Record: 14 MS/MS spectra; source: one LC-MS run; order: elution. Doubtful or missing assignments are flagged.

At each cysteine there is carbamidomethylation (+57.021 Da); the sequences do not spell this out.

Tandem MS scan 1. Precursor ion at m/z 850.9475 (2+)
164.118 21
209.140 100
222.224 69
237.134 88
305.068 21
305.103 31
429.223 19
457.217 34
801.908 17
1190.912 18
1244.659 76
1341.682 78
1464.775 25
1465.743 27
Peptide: HVGYPVVTVTEKDEK (60%)
Peaks accounted for:
- 209.14: a2
- 237.13: b2
- 429.22: a4
- 457.22: b4
- 1244.66: y11
- 1464.78: y13

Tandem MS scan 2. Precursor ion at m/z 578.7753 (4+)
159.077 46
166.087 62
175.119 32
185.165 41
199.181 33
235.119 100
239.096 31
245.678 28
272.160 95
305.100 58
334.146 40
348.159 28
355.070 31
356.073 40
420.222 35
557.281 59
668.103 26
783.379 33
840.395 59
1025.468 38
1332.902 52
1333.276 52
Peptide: TGLVM(+15.99)SLPHGYDGQGPEHSSAR (90%)
Chemical formula: C97H150N30O34S
Matched intensity: 46%
Cleavages seen: 8 of 21
Peaks accounted for:
- 159.08: b2
- 175.12: y1
- 272.16: b3
- 334.15: internal-VM(+15.99)S
- 348.16: internal-M(+15.99)SL
- 420.22: y4
- 557.28: y5
- 783.38: y7
- 840.40: y8
- 1025.47: y10

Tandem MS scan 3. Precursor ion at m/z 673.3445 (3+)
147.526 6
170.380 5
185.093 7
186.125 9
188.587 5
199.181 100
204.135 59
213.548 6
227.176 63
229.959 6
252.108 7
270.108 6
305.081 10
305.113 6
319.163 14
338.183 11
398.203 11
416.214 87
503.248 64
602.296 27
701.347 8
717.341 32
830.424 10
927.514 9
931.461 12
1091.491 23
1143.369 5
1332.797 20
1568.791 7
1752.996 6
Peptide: LLVGHGHNVCTLDVSPDGK (99%)
Chemical formula: C86H140N26O28S
Matched intensity: 80%
Cleavages seen: 9 of 18
Peaks accounted for:
- 185.09: internal-SP
- 186.13: y2-H2O
- 199.18: a2
- 204.14: y2
- 227.18: b2
- 252.11: internal-HN
- 270.11: internal-PDG
- 319.16: y3
- 398.20: y4-H2O
- 416.21: y4
- 503.25: y5
- 717.34: y7
- 830.42: y8
- 927.51: b9
- 931.46: y9
- 1091.49: y10

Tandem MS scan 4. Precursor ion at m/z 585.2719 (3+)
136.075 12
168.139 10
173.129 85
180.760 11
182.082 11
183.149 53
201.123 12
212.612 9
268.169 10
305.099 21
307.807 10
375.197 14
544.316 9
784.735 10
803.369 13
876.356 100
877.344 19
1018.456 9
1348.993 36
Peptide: TVPLGWSHPECDAER (60%)
Peaks accounted for:
- 173.13: a2
- 201.12: b2
- 375.20: y3
- 876.36: y7

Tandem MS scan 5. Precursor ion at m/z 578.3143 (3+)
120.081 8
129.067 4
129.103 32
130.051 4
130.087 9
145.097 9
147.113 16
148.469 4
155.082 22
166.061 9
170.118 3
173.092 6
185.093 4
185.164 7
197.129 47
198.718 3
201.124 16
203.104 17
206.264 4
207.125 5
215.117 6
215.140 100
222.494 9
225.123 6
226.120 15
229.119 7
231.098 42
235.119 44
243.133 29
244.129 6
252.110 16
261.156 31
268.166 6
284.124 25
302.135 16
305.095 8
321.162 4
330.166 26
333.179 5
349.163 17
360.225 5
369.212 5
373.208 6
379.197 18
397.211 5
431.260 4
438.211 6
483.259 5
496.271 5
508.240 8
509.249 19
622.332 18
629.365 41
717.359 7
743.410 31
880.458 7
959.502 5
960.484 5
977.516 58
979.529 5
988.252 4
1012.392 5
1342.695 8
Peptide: ELATEVLPHNPTAVNK (99%)
Chemical formula: C76H125N21O25
Matched intensity: 52%
Cleavages seen: 9 of 15
Peaks accounted for:
- 129.10: y1-H2O
- 130.09: y1-NH3
- 147.11: y1
- 215.14: a2
- 225.12: b2-H2O
- 243.13: b2
- 244.13: y2-NH3
- 261.16: y2
- 284.12: internal-ATE-H2O
- 302.14: internal-ATE
- 330.17: internal-TEV
- 349.16: internal-PHN
- 360.23: y3
- 369.21: internal-PTAV
- 397.21: b4-H2O
- 431.26: y4
- 483.26: internal-PTAVN
- 629.37: y6
- 743.41: y7
- 880.46: y8
- 959.50: y9-H2O
- 960.48: y9-NH3
- 977.52: y9
Apparently also in the isolation window: SHAAAALVNFCEEADK/3 at m/z 578.27, with y3 333.18, b5 438.21, b6 509.25, b7 622.33

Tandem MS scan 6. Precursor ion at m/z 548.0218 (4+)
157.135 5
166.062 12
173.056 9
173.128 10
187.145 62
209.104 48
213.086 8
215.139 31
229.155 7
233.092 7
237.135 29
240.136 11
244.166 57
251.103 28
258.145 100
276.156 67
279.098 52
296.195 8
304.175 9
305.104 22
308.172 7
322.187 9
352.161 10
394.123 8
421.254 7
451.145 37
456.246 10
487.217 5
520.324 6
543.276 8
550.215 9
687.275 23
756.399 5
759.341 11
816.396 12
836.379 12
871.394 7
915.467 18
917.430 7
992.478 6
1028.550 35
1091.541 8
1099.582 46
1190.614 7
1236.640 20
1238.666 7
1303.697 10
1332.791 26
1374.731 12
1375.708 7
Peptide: GAGDYDVHALVVRPSNFDEK (90%)
Chemical formula: C96H145N27O32
Matched intensity: 31%
Cleavages seen: 8 of 19
Peaks accounted for:
- 258.15: y2-H2O
- 276.16: y2
- 308.17: internal-VHA
- 322.19: internal-HAL
- 352.16: internal-DVH
- 394.12: internal-DYD
- 421.25: internal-VHAL
- 451.15: internal-GDYD
- 756.40: y13^2+
- 836.38: y7
- 992.48: y8
- 1091.54: y9
- 1190.61: y10
- 1303.70: y11
- 1374.73: y12

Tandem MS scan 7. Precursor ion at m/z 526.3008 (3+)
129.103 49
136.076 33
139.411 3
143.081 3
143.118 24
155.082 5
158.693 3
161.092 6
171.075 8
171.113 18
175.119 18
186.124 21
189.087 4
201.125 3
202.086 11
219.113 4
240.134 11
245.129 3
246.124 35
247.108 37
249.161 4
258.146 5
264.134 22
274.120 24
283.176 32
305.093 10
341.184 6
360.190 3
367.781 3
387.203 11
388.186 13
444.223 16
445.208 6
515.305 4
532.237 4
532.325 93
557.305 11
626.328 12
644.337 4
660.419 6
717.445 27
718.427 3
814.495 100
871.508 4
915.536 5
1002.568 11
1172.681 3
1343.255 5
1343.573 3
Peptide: QYIGLSTPGKPFLR (99%)
Chemical formula: C74H117N19O19
Matched intensity: 73%
Cleavages seen: 8 of 13
Peaks accounted for:
- 136.08: Y immonium
- 143.12: internal-IG-CO
- 155.08: internal-PG
- 161.09: internal-ST-CO
- 171.08: internal-ST-H2O
- 171.11: internal-IG
- 175.12: y1
- 186.12: internal-GK
- 189.09: internal-ST
- 201.13: internal-LS
- 240.13: internal-GLS-H2O
- 245.13: internal-PF
- 258.15: internal-GLS
- 264.13: a2
- 274.12: b2-H2O
- 283.18: internal-PGK
- 387.20: b3-H2O
- 388.19: b3-NH3
- 444.22: b4-H2O
- 445.21: b4-NH3
- 532.33: y4
- 557.31: b5-H2O
- 644.34: b6-H2O
- 660.42: y5
- 717.45: y6
- 814.50: y7
- 915.54: y8
- 1002.57: y9
- 1172.68: y11

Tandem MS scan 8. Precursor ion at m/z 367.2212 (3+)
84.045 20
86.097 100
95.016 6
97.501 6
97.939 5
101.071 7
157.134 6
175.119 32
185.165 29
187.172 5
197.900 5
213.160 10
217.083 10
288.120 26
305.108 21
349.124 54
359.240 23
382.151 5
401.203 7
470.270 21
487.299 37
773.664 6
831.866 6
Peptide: LVTDAIQAIR (90%)
Chemical formula: C48H86N14O15
Matched intensity: 72%
Cleavages seen: 4 of 9
Peaks accounted for:
- 84.05: Q-NH3 immonium
- 86.10: L/I immonium
- 101.07: Q immonium
- 175.12: y1
- 185.17: a2
- 213.16: b2
- 217.08: internal-TD
- 288.12: internal-TDA
- 359.24: y3
- 401.20: internal-TDAI
- 470.27: y4-NH3
- 487.30: y4

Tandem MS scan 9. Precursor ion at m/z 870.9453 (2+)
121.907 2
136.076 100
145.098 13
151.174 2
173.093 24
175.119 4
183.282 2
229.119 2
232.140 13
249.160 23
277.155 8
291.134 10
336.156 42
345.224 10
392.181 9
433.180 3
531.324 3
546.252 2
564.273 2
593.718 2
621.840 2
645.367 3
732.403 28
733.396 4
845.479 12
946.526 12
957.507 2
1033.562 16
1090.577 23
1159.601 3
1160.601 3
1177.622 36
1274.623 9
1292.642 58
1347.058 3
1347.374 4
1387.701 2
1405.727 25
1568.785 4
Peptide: TAYIDSGSTISNSVIGR (99%)
Chemical formula: C73H121N21O28
Matched intensity: 93%
Cleavages seen: 14 of 16
Peaks accounted for:
- 136.08: Y immonium
- 145.10: a2
- 173.09: b2
- 175.12: y1
- 229.12: internal-ID
- 232.14: y2
- 249.16: internal-YI-CO
- 277.16: internal-YI
- 336.16: b3
- 345.22: y3
- 392.18: internal-YID
- 531.32: y5
- 546.25: b5-H2O
- 564.27: b5
- 645.37: y6
- 732.40: y7
- 845.48: y8
- 946.53: y9
- 1033.56: y10
- 1090.58: y11
- 1159.60: y12-H2O
- 1160.60: y12-NH3
- 1177.62: y12
- 1274.62: y13-H2O
- 1292.64: y13
- 1387.70: y14-H2O
- 1405.73: y14
- 1568.79: y15

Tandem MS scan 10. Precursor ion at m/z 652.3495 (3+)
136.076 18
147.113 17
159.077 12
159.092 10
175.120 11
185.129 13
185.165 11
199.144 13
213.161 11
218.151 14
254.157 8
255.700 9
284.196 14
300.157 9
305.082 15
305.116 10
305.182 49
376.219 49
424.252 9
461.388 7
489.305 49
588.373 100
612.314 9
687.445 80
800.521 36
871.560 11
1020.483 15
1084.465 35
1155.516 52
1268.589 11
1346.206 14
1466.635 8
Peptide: LPRPM(+15.99)NDEDALVVIASAK (99%)
Chemical formula: C84H143N23O28S
Matched intensity: 82%
Cleavages seen: 9 of 17
Peaks accounted for:
- 147.11: y1
- 159.08: internal-AS
- 175.12: b3-H2O^2+
- 185.13: internal-AL
- 185.17: internal-LV-CO
- 199.14: internal-VV
- 213.16: internal-LV
- 218.15: y2
- 284.20: internal-ALV
- 300.16: internal-DAL
- 305.18: y3
- 376.22: y4
- 489.31: y5
- 588.37: y6
- 687.45: y7
- 800.52: y8
- 871.56: y9
- 1084.47: b9
- 1155.52: b10
- 1268.59: b11

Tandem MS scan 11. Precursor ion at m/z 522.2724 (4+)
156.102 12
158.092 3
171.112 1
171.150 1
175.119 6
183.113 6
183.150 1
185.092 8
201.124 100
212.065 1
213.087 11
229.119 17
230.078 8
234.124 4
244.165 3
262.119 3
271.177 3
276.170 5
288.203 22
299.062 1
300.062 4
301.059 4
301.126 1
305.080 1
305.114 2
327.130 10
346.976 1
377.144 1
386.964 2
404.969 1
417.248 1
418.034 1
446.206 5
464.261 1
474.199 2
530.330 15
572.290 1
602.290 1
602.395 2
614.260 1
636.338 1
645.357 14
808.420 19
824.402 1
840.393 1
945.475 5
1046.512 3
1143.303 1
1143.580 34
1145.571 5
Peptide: DILPDNFKPTHYDLEIR (99%)
Chemical formula: C95H144N24O29
Matched intensity: 83%
Cleavages seen: 11 of 16
Peaks accounted for:
- 158.09: y1-NH3
- 175.12: y1
- 185.09: internal-PD-CO
- 201.12: a2
- 213.09: internal-PD
- 229.12: b2
- 230.08: internal-DN
- 234.12: internal-NF-CO
- 262.12: internal-NF
- 271.18: y2-NH3
- 276.17: internal-FK
- 288.20: y2
- 327.13: internal-PDN
- 377.14: internal-DNF
- 417.25: y3
- 464.26: internal-KPTH
- 474.20: internal-PDNF
- 530.33: y4
- 572.29: y9^2+
- 602.29: internal-PDNFK
- 614.26: internal-PTHYD
- 636.34: y10^2+
- 645.36: y5
- 808.42: y6
- 824.40: y13^2+
- 945.48: y7
- 1143.58: y9

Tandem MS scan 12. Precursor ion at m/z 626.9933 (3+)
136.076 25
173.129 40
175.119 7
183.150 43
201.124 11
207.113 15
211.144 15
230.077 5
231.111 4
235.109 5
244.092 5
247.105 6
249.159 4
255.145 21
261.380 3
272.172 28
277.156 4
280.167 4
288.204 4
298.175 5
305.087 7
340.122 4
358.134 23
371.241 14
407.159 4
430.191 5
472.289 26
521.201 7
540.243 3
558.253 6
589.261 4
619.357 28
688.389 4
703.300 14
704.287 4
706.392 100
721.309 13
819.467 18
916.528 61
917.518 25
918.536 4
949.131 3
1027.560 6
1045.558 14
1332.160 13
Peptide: TVNDQYIEPISFTVPR (99%)
Chemical formula: C85H131N21O27
Matched intensity: 84%
Cleavages seen: 11 of 15
Peaks accounted for:
- 136.08: Y immonium
- 173.13: a2
- 175.12: y1
- 183.15: internal-PI-CO
- 201.12: b2
- 207.11: internal-SF-CO
- 211.14: internal-PI
- 230.08: internal-ND
- 235.11: internal-SF
- 244.09: internal-DQ
- 249.16: internal-YI-CO
- 255.15: y2-NH3
- 272.17: y2
- 277.16: internal-YI
- 280.17: internal-PIS-H2O
- 298.18: internal-PIS
- 358.13: internal-NDQ
- 371.24: y3
- 407.16: internal-DQY
- 430.19: b4
- 472.29: y4
- 521.20: internal-NDQY
- 540.24: b5-H2O
- 558.25: b5
- 619.36: y5
- 703.30: b6-H2O
- 704.29: b6-NH3
- 706.39: y6
- 819.47: y7
- 916.53: y8
- 1027.56: y9-H2O

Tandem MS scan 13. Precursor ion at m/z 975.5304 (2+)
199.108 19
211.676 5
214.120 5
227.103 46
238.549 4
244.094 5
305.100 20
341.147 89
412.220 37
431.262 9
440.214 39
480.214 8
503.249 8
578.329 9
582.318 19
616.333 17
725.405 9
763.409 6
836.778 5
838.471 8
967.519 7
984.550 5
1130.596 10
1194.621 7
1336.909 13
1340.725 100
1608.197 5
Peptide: GIPENVPLYEIFFGQVK (90%)
Chemical formula: C94H140N20O25
Matched intensity: 59%
Cleavages seen: 7 of 16
Peaks accounted for:
- 341.15: internal-PEN
- 431.26: y4
- 440.21: internal-PENV
- 503.25: internal-PLYE
- 578.33: y5
- 616.33: internal-PLYEI
- 725.41: y6
- 838.47: y7
- 967.52: y8
- 1130.60: y9
- 1340.73: y11

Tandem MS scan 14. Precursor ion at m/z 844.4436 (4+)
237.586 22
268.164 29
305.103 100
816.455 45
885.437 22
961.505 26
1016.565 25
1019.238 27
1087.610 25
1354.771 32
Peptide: TAAYEVLNVFVQNAANDSLPAVASLSDVVLQR (60%)
Peaks accounted for:
- 268.16: internal-PAV
- 816.46: y7
- 961.51: b9
- 1016.57: y9
- 1087.61: y10
- 1354.77: y13

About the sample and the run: Sample origin: Sordaria macrospora. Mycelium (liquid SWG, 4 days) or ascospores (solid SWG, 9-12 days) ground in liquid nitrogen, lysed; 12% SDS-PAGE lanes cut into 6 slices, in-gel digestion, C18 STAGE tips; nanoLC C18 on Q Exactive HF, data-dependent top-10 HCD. Experimental condition: genotype: wild type; medium: SWG medium. Protease used: trypsin. Spectra from Q Exactive HF, fragmentation method HCD.